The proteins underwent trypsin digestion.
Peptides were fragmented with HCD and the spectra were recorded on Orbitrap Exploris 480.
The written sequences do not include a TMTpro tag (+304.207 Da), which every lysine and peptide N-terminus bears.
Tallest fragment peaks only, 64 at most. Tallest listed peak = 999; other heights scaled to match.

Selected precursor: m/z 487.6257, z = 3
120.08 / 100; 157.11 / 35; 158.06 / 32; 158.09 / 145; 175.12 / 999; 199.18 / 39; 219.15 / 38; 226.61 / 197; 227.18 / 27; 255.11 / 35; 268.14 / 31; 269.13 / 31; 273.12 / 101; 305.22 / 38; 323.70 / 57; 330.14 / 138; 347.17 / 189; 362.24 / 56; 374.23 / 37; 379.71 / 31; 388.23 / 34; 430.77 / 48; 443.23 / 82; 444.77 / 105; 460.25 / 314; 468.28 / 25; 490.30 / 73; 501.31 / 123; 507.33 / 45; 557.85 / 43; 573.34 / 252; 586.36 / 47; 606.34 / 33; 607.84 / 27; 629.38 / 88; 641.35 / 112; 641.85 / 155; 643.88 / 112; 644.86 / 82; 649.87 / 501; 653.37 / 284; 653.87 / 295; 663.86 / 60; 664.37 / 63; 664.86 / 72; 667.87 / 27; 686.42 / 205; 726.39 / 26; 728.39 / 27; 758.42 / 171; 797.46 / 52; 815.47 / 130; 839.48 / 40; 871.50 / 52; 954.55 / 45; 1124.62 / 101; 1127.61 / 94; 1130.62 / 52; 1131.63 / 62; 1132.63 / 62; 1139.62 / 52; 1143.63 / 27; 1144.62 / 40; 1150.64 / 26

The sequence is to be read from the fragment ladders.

At charge 3+, a precursor m/z of 487.6257 gives a neutral mass of 1459.855 Da.

From a start of water plus a proton (19.018), the y ions read from the C-terminal end:
y1 175.12: +156.10 = R
y3 347.17: +172.05 = maybe D + G; order not shown
y4 460.25: +113.08 = L/I
y5 573.34: +113.09 = L/I
y6 686.42: +113.08 = L/I
y7 815.47: +129.05 = E
The gap from the last y ion to the whole peptide (MH+) is 645.39, which corresponds to a gap, not read here

We read the b series from the N-terminus, starting from a proton (1.007):
b1 362.24: +361.23 = G with the terminal +304.21
b2 490.30: +128.06 = Q

From b 490.30, y 815.47 and the neutral mass: 156.10 = R

Result: GQRELLL[gap 172.05]R, incomplete where a mass is shown. L = Leu or Ile.

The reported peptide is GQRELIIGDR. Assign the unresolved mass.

172.05 Da is GD, whose residues add up to 172.048.
Whole peptide: calculated 1459.843 Da, measured 1459.855.

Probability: 99%
Fragment matches: {"157.11": "y1-H2O", "158.09": "y1-NH3", "175.12": "y1", "199.18": "LI-CO internal", "227.18": "LI internal", "273.12": "y2-NH3", "305.22": "intact tag", "323.70": "b3^2", "330.14": "y3-NH3", "347.17": "y3", "362.24": "b1", "379.71": "b4-NH3^2", "388.23": "b4^2", "443.23": "y4-NH3", "444.77": "b5^2", "460.25": "y4", "490.30": "b2", "501.31": "b6^2", "557.85": "b7^2", "573.34": "y5", "586.36": "b8^2", "629.38": "b3-NH3", "643.88": "b9^2", "686.42": "y6", "758.42": "b4-NH3", "797.46": "y7-H2O", "815.47": "y7", "871.50": "b5-NH3", "954.55": "y8-NH3"}